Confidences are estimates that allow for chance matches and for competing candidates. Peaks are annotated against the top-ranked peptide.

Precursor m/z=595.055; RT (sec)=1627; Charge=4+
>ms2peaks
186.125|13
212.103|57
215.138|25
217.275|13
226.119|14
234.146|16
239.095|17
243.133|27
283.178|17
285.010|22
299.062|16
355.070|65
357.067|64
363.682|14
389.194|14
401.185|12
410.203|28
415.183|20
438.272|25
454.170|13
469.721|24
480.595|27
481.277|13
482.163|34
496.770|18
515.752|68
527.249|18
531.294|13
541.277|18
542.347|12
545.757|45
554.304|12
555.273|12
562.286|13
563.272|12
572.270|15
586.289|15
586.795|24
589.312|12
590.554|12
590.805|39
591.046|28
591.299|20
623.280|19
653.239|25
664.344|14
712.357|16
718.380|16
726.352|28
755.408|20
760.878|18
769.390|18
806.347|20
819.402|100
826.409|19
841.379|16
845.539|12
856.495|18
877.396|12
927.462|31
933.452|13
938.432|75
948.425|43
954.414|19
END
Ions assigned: 541.28 (y4); 726.35 (y6 +GQ); 363.68 (y6++); 841.38 (y7 +D); 938.43 (y8 +P); 469.72 (y8++); 718.38 (y12++); 482.16 (b4); 415.18 (b7++ +IPH); 480.60 (b12+++); 454.17 (a4); 590.55 (precursor-H2O++++); 590.81 (precursor-NH3++++)
Best candidate: DDNHIPHLKQKLPDGQHQEK (prob. 90%)
Matched intensity: 22%; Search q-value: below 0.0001; Species: Mus musculus; Precursor neutral mass: 2376.191 Da; Order taken from the database: D1-H4, I5-H7, K9-L12, G15-Q16, H17-K20

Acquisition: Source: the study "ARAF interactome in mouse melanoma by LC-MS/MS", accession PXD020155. Sample organism: Mus musculus. Sample details: strain: NRAS-mutated mouse melanoma cells; material: cultured melanoma cells; medium: HAM F-12 with 10% fetal bovine serum; extract: anti-ARAF immunoprecipitation, on-bead tryptic digest. Digested with trypsin. How were the spectra acquired? On Q Exactive HF-X, using HCD.